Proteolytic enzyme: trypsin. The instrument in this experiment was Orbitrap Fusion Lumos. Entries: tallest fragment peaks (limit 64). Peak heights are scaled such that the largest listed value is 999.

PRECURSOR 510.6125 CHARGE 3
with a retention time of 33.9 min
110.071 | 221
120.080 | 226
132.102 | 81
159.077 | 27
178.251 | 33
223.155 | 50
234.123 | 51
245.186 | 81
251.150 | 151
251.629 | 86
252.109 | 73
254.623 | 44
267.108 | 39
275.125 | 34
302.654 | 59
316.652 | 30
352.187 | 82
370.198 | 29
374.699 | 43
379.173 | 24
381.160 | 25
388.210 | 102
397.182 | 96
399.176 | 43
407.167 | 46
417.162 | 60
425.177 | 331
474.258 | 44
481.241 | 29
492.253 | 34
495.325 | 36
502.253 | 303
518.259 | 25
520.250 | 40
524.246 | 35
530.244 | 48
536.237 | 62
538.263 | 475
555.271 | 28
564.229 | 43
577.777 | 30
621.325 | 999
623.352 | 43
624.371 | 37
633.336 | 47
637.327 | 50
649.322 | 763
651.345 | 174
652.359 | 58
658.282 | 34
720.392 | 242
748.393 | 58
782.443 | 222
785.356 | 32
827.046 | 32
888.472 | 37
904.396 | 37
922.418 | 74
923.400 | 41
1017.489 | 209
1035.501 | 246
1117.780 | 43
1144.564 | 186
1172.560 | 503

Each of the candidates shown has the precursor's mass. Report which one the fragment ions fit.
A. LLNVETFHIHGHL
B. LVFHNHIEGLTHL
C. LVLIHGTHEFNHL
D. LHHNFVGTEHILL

LHHNFVGTEHILL, choice D. Matched b and y ions: 1 for A, 4 for B, 1 for C and 15 for D.

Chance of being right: 0.99
Fragment annotation: imm(H) at 110.071 | imm(F) at 120.080 | y(1) at 132.102 | int GT at 159.077 | a(2) at 223.155 | y(2) at 245.186 | b(2) at 251.150 | b(4)++ at 251.629 | int HN at 252.109 | int EH at 267.108 | int HH at 275.125 | b(5)-NH3++ at 316.652 | b(3)-H2O at 370.198 | b(6)++ at 374.699 | b(3) at 388.210 | int HNF at 399.176 | int GTEH at 425.177 | a(4) at 474.258 | int TEHI at 481.241 | y(4) at 495.325 | b(4) at 502.253 | b(9)++ at 518.259 | int HHNF at 536.237 | b(10)-H2O++ at 577.777 | a(5) at 621.325 | y(5) at 624.371 | b(5) at 649.322 | a(6) at 720.392 | b(6) at 748.393 | y(7) at 782.443 | b(9)-H2O at 1017.489 | b(9) at 1035.501 | a(10) at 1144.564 | b(10) at 1172.560